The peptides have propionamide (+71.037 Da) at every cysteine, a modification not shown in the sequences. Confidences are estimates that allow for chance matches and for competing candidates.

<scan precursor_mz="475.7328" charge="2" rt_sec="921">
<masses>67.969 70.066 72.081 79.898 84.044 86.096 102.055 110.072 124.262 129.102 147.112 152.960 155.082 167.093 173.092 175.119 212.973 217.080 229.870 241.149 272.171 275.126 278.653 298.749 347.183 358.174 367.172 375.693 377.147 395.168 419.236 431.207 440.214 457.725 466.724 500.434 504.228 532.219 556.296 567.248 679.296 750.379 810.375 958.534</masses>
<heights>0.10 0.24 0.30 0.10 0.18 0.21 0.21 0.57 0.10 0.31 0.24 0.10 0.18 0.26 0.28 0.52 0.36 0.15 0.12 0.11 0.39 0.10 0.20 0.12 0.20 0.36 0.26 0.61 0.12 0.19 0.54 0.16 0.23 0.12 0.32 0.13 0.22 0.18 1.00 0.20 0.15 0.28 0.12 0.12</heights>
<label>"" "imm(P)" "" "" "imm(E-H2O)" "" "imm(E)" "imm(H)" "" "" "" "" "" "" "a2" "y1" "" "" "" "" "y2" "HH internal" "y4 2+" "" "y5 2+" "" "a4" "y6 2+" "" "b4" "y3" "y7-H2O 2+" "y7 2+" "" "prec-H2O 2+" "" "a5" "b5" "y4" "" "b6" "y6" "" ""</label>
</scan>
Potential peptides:
- AEGHHFPR, probability 99%
Formula: C42H59N15O11 | Calculated mass: 949.4518 Da | Precursor mass error: -0.8 ppm | Intensity explained: 64% | Cleavages seen: 7 of 7 | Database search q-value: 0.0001 | Taxon: Bos taurus | Precursor neutral mass: 949.451 Da | Residues the ladder does not order: none

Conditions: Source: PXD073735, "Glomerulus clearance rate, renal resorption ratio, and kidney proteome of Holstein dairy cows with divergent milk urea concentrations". Organism: Bos taurus. Recorded for this sample: strain: German Holstein; material: kidney cortex and medulla; medium: total mixed ration, 15% crude protein. Protein digestion was performed with trypsin. Acquisition was done on Q Exactive HF.